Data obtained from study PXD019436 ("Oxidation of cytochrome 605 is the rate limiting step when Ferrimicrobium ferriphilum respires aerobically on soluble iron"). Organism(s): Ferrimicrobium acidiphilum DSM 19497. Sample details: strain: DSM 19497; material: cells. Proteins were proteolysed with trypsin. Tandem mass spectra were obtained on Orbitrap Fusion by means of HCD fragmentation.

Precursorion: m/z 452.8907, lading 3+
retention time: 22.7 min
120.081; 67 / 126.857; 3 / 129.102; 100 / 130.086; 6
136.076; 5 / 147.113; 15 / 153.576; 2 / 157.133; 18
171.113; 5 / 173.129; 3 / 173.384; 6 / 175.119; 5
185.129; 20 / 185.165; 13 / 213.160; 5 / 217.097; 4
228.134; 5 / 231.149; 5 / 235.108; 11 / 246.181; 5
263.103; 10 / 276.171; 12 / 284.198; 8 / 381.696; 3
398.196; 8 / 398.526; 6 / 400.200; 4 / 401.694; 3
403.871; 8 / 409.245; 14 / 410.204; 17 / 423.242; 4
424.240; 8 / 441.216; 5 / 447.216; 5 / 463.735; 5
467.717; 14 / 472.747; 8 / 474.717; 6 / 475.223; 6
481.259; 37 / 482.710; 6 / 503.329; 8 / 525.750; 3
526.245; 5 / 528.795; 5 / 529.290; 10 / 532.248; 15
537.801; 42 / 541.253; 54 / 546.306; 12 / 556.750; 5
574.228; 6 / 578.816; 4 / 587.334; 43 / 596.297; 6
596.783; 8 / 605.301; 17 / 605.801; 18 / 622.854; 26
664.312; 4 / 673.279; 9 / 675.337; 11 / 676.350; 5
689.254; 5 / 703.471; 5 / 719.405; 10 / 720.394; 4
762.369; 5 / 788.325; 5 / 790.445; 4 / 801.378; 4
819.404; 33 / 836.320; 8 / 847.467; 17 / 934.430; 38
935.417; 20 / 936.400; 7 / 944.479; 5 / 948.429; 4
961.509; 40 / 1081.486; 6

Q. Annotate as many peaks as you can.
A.
120.081,imm. F
129.102,y1-H2O
130.086,y1-NH3
136.076,imm. Y
147.113,y1
246.181,y2
276.171,b2
381.696,y6(2+)
400.200,internal-HYV
401.694,y7-NH3(2+)
403.871,y10(3+)
409.245,y3
410.204,y7(2+)
423.242,b3
447.216,prec-NH3(3+)
467.717,y8(2+)
474.717,b8(2+)
475.223,b8(2+) M+1
532.248,y9-H2O(2+)
541.253,y9(2+)
546.306,y4
596.297,y10-H2O(2+)
596.783,b10-H2O(2+)
605.301,y10(2+)
605.801,y10(2+) M+1
664.312,b6-H2O
675.337,y5
762.369,y6
801.378,y7-H2O
819.404,y7
934.430,y8
948.429,b8
1081.486,y9

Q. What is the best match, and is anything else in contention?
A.
* FKFDGSEHYVK (prob. 0.99)
Likely interfering peptide: LAVINGATDKVTR, 3+, precursor 453.26. Ions: y1 175.119, b2 185.129, b3 284.198, y4 503.329, y6 719.405, y7 790.445, y8 847.467, y9 961.509